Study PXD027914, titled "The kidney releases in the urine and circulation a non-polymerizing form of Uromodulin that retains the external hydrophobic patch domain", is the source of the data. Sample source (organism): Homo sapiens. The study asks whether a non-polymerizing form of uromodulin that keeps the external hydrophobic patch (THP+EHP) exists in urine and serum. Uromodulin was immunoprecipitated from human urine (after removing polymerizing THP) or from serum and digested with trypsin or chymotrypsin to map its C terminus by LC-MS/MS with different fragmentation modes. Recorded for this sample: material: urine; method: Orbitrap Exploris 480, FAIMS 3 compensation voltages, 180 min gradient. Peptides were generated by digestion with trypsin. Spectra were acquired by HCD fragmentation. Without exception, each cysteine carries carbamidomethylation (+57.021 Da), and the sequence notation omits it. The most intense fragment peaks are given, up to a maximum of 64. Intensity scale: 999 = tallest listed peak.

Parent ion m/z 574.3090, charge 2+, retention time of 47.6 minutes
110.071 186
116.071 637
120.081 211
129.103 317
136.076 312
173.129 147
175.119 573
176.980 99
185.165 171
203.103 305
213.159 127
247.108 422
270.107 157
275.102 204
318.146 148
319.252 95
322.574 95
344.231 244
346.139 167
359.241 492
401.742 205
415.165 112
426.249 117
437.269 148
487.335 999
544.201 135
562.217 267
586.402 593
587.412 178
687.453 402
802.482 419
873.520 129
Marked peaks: 175.119 (y1+), 359.241 (y3+), 487.335 (y4+), 586.402 (y5+), 687.453 (y6+), 344.231 (y6++), 802.482 (y7+), 401.742 (y7++), 873.520 (y8+), 437.269 (y8++), 275.102 (b2+), 346.139 (b3+), 562.217 (b5+), 544.201 (b5-H2O+), 247.108 (a2+), 318.146 (a3+), 136.076 (immonium Y)
Best candidate: (pyro)-QYADTVKALR - 0.99
PTMs: cyclisation to pyroglutamate on the N-terminus
Formula: C51H82N14O16
Monoisotopic mass: 1146.6033 Da
Mass error: +0.1 ppm
Cleavages seen: 7 of 9
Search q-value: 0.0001